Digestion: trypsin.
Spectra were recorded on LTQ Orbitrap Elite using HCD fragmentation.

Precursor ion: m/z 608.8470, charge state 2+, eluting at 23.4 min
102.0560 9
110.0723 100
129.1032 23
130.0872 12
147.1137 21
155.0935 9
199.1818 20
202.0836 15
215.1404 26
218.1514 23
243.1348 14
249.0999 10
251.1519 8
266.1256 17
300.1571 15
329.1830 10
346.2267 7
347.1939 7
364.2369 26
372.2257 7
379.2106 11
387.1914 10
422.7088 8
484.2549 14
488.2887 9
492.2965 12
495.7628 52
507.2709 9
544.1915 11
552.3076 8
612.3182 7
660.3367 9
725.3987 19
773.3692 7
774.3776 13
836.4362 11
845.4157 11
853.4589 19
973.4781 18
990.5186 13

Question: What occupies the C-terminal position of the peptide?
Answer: K = lysine.

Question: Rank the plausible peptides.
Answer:
1. LLHQIQHEAK: 0.99

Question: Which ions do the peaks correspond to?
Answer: [(147.1137, "y_1"), (218.1514, "y_2"), (347.1939, "y_3"), (484.2549, "y_4"), (612.3182, "y_5"), (725.3987, "y_6"), (853.4589, "y_7"), (990.5186, "y_8"), (495.7628, "y_8 2+"), (552.3076, "y_9 2+"), (364.2369, "b_3"), (492.2965, "b_4"), (129.1032, "y_1-H2O"), (130.0872, "y_1-NH3"), (329.1830, "y_3-H2O"), (836.4362, "y_7-NH3"), (346.2267, "b_3-H2O"), (199.1818, "a_2"), (251.1519, "int(LH)"), (266.1256, "int(HQ)"), (379.2106, "int(LHQ)"), (507.2709, "int(HQIQ)"), (102.0560, "Imm-E"), (110.0723, "Imm-H")]

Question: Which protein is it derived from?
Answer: Dihydrolipoyl dehydrogenase (LPD1, Q59RQ6), residues 81 to 90.